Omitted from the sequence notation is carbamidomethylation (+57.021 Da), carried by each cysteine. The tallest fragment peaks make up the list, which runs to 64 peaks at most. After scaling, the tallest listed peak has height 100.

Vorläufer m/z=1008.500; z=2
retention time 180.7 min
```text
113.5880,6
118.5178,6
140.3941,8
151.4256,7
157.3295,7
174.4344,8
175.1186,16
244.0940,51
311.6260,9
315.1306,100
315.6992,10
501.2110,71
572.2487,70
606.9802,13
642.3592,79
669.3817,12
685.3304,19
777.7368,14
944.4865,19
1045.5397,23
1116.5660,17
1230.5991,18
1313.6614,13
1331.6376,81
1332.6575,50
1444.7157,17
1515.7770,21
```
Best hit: (carb)-EAAWAITNATSGGTPEQIR
ID confidence: very high, 99%
Calculated monoisotopic mass: 2014.9708 Da
Explained intensity: 78%
Assignments: 175.12 (y1) | 642.36 (y5) | 944.49 (y9) | 1045.54 (y10) | 1116.57 (y11) | 1230.60 (y12) | 1331.64 (y13) | 1515.78 (y15) | 244.09 (b2) | 315.13 (b3) | 501.21 (b4) | 572.25 (b5) | 685.33 (b6) | 1313.66 (y13-18)

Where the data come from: Origin (species): Homo sapiens. Experimental condition: strain: HEK293T; material: cells; method: Q Exactive, data-dependent MS/MS. Proteins were subjected to digestion with trypsin. Ions fragmented via HCD.